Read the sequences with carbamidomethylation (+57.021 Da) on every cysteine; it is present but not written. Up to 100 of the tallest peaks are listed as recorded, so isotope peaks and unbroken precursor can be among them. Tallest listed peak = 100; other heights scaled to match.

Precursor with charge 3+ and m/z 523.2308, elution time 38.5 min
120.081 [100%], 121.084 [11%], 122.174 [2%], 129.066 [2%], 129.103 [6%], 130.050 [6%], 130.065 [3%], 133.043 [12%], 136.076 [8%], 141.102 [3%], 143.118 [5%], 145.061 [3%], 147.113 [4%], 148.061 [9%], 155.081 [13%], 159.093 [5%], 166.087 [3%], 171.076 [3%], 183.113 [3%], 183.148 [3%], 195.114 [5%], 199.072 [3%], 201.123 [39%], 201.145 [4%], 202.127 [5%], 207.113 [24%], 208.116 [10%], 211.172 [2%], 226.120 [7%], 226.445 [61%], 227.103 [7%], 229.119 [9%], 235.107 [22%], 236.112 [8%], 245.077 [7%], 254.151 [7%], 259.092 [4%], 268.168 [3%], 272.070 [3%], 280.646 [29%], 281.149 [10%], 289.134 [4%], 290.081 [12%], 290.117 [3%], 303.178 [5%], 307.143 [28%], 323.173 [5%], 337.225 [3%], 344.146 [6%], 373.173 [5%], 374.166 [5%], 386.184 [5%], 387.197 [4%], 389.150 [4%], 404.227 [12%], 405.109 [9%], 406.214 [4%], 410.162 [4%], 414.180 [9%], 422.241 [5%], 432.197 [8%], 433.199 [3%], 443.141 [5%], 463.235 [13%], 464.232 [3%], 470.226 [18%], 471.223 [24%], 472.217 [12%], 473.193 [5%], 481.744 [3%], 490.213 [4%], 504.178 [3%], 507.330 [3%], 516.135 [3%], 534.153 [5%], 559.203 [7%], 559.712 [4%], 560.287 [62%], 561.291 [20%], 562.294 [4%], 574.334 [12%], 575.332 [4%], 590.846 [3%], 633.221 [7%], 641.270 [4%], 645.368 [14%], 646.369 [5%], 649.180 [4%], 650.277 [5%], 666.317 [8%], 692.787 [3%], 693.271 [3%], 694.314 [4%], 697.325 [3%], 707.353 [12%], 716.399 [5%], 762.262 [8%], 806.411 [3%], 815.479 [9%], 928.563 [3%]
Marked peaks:
147.113: y1
307.143: y2
406.214: y3
463.235: y4
560.287: y5
280.646: y5++
707.353: y6
229.119: b2
344.146: b3
473.193: b4
633.221: b5
762.262: b6
129.103: y1-H2O
289.134: y2-H2O
290.117: y2-NH3
201.123: a2
254.151: internal PGV
389.150: internal CEV
405.109: internal DEC
414.180: internal PGVC
534.153: internal DECE
120.081: immonium F
133.043: immonium C(cam)
121.084: immonium F 13C
202.127: a2 13C
281.149: y5++ 13C
561.291: y5 13C
562.294: y5 13C2
Assignment: DIDECEVFPGVCK
Confidence: almost certain, 99%
Chemical formula: C66H102N16O24S2
Calculated mass: 1566.6694 Da
Precursor error: +0.7 ppm
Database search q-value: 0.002
From protein: Fibrillin-1 (FBN1, P35555)
Residues: 910-922
Protein's organism: Homo sapiens
Neutral mass: 1566.671 Da
Specificity: one end was not made by the enzyme
Order taken from the database: D1-I2

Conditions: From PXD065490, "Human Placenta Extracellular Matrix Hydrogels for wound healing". Derived from Homo sapiens. Enzyme used for proteolysis: trypsin. Data acquired on Orbitrap Exploris 480.